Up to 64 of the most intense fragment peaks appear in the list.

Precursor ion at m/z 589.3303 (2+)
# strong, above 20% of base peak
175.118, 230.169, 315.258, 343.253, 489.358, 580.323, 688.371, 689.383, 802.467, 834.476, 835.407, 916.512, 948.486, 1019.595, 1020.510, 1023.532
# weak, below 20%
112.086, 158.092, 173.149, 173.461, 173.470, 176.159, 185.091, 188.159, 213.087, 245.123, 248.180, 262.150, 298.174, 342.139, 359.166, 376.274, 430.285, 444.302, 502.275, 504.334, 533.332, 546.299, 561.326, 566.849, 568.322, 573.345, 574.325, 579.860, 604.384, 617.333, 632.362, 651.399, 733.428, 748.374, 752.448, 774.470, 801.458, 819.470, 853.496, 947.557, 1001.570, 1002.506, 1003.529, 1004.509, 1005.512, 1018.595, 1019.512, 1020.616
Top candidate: (tmt)-ISMAGLNSR (confidence 99%)
Chemical formula: C46[13C]4H89N14[15N]O15S | Monoisotopic mass: 1176.6488 Da | Error: -2.3 ppm | Explained intensity: 48% | Bond coverage: 8 of 8 | Source protein: Aspartate aminotransferase (CTHT_0031520, G0S4M3) | Residues: 426-434 | Measured neutral mass: 1176.646 Da | Residues the ladder does not order: none
Labelled peaks:
230.169 → whole tag
835.407 → y8
689.383 → b5
343.253 → b1
802.467 → b6
315.258 → a1
175.118 → y1
916.512 → b7
580.323 → precursor-18^2
632.362 → b4
430.285 → b2
561.326 → b3
748.374 → y7
359.166 → y3-17
774.470 → a6
617.333 → y6
546.299 → y5
245.123 → y2-17
158.092 → y1-17
262.150 → y2
112.086 → imm. R-17
533.332 → a3

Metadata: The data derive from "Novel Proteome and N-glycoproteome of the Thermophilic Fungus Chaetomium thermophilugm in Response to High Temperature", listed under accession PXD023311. Source organism: Thermochaetoides thermophila. The peptides come from proteins digested with trypsin. Recorded with HCD fragmentation (instrument: Q Exactive Plus).